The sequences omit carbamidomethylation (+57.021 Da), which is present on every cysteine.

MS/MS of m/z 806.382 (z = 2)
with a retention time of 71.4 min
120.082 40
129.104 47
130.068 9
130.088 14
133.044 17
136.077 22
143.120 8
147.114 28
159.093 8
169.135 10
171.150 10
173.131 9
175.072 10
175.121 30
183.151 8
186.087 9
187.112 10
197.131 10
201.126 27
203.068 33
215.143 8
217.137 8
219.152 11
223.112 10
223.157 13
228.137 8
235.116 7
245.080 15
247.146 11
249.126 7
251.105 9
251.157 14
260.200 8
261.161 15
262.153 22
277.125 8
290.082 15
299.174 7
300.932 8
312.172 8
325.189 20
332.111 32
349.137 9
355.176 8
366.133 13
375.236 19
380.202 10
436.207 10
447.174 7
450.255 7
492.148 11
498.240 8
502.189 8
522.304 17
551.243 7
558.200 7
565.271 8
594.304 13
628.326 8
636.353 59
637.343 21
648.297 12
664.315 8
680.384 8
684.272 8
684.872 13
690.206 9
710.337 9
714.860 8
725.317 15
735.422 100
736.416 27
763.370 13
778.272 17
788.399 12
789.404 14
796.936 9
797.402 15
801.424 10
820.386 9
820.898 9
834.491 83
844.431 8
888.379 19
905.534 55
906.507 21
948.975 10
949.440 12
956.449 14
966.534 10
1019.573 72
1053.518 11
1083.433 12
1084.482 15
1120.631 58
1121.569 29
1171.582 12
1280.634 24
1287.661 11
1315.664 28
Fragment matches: Imm-F (120.08) | Imm-C(cam) (133.04) | internal LS-CO (173.13) | a2 (175.07) | y1 (175.12) | internal NA (186.09) | internal LS (201.13) | b2 (203.07) | internal DE (245.08) | internal FL (261.16) | y2 (262.15) | internal EC (290.08) | b3 (332.11) | y3 (375.24) | b4 (492.15) | y4 (522.30) | y5 (636.35) | b6-NH3 (690.21) | y6 (735.42) | b7 (778.27) | y7 (834.49) | y8 (905.53) | y9 (1019.57) | y10 (1120.63) | y11 (1280.63)
Top candidate: SDECTNAVVNFLSR (high, 90%)
Molecular formula: C66H106N20O25S; Explained intensity: 47%; Bond coverage: 12 of 13; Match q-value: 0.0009; Protein: Enoyl-CoA delta isomerase 2 (ECI2, O75521); Residues: 377-390; Order not fixed by the main ion series: S1-D2

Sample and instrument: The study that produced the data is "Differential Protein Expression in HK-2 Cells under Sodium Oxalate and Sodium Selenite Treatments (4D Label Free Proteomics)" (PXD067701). Species sampled: Homo sapiens. Experimental condition: strain: HK-2; material: cells; treatment: sodium oxalate. The protein sample was treated with trypsin for digestion. Mass spectrometer Q Exactive, fragmentation HCD.